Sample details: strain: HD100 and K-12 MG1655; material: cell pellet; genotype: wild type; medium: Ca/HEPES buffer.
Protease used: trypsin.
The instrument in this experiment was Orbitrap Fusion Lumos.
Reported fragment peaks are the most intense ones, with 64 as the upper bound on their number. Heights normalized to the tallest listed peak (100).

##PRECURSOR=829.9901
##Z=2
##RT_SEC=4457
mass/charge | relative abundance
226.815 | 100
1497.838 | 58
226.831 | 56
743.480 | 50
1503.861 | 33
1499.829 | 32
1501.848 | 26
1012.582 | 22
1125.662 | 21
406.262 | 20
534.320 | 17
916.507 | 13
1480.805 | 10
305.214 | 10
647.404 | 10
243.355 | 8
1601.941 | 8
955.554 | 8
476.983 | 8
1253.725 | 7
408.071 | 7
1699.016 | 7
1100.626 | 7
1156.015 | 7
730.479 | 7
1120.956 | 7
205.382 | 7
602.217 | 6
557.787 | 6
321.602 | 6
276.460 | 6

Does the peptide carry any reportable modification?
Yes, specifically a TMTpro tag on the N-terminus.

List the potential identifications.
[+304.2071]-TQLGPDAIILSAR
Probability: 99%

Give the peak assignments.
305.214 = whole tag, 406.262 = b1+, 534.320 = b2+, 647.404 = b3+, 743.480 = y7+, 916.507 = b6+, 955.554 = y9+, 1012.582 = y10+, 1100.626 = b8+, 1125.662 = y11+, 1253.725 = y12+

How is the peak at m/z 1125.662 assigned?
At m/z 1125.662: y11+, corresponding to the last 11 residues (LGPDAIILSAR), charge 1+.

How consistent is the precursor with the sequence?
That is an error of -1.9 ppm, since the calculated m/z is 829.9917.

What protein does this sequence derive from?
Flagellar biosynthesis protein FlhF (flhF, Q6MI52), residues 10 to 22.